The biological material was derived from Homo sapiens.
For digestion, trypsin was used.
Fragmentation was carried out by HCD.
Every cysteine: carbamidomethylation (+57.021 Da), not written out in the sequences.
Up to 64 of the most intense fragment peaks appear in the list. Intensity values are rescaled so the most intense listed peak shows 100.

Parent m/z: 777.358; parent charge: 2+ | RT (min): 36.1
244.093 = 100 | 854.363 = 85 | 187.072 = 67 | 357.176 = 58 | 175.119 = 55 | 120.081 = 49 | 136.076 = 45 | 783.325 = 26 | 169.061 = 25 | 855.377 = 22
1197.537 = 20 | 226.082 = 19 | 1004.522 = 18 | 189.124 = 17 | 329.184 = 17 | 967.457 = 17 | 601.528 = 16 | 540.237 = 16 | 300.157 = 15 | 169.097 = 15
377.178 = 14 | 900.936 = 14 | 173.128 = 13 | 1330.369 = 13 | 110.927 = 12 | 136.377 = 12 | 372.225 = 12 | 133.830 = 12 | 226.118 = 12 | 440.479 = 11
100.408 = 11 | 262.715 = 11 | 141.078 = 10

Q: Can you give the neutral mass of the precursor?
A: 1552.701 Da. Working: subtract the proton mass 1.00728 from the m/z, then multiply by 2.

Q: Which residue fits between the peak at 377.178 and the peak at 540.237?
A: Subtraction gives 163.059, which matches the residue mass of tyrosine (Y) (163.063).

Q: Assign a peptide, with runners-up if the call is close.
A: {"[+42.0106]-SGGIETIANEYSDR": "near certain"}

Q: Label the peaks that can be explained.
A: 175.119: y_1 | 377.178: y_3 | 540.237: y_4 | 783.325: y_6 | 854.363: y_7 | 1197.537: y_10 | 187.072: b_2 | 244.093: b_3 | 357.176: b_4 | 169.061: b_2-H2O | 226.082: b_3-H2O | 329.184: a_4 | 300.157: int(GIE) | 136.076: imm Y

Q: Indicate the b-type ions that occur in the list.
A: b2, b3 and b4.